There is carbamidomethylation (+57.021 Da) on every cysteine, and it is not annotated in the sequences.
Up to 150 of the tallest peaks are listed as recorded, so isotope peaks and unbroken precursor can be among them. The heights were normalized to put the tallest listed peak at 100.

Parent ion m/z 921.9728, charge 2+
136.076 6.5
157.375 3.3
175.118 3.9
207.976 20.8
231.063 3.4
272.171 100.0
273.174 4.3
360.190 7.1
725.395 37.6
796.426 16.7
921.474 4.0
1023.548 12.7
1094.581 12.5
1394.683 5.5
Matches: {"LTYAGNEANLAPVAADPR": "fairly confident, 90%"}
PTMs: none
Chemical formula: C80H127N23O27
Calculated mass: 1841.9272 Da
Backbone bonds with an ion: 7 of 17
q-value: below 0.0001
Observed mass: 1841.931 Da
Stretches of unproven order: L1-A4, G5-E7, N9-L10, P12-D16
Matched peaks:
  175.12 y1 +R
  272.17 y2 +P
  725.40 y7
  796.43 y8 +A
  1023.55 y10 +NL
  1094.58 y11 +A
  1394.68 y14 +GNE
  360.19 b3-H2O
  136.08 immonium Y
  273.17 y2 isotope

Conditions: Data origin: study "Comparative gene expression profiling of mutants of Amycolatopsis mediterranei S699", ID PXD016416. The origin of the sample is Amycolatopsis mediterranei S699. The sample: material: cells. Proteins were digested with trypsin. Instrument of acquisition: Q Exactive.